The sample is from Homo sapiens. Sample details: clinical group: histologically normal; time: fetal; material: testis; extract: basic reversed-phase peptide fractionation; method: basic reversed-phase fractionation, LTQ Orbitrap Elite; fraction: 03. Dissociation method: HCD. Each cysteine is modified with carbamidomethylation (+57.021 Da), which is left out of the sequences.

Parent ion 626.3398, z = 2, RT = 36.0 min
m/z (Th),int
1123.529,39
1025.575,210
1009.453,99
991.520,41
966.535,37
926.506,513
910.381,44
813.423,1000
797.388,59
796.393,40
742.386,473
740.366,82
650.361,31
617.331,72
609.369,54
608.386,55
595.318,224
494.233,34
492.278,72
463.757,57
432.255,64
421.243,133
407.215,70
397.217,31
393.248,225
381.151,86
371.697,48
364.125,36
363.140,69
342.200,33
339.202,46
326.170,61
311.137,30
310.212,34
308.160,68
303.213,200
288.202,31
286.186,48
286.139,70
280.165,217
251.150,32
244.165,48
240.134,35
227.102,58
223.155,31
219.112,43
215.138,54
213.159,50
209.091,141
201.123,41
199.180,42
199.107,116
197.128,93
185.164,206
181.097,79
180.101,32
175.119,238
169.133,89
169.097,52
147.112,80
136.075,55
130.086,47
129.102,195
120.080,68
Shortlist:
1. EPVIAFYEKR | high
Calculated monoisotopic mass: 1250.6659 Da | Mass error: -0.7 ppm | Protein: Adenylate kinase isoenzyme 1 (AK1, P00568) | Organism: Homo sapiens | Observed mass: 1250.665 Da
What each peak is: immonium F (120.080), immonium Y (136.075), internal PV-CO (169.133), y1 (175.119), internal VI-CO (185.164), internal PV (197.128), a2 (199.107), b2-H2O (209.091), internal VI (213.159), internal AF (219.112), b2 (227.102), y2-NH3 (286.186), y2 (303.213), b3-H2O (308.160), internal PVI (310.212), internal FY (311.137), b3 (326.170), y5^2 (371.697), y6^2 (407.215), b4-H2O (421.243), y3 (432.255), y7^2 (463.757), b5-H2O (492.278), y4 (595.318), precursor-H2O^2 (617.331), y5 (742.386), y6-NH3 (796.393), y6 (813.423), y7 (926.506), y8 (1025.575)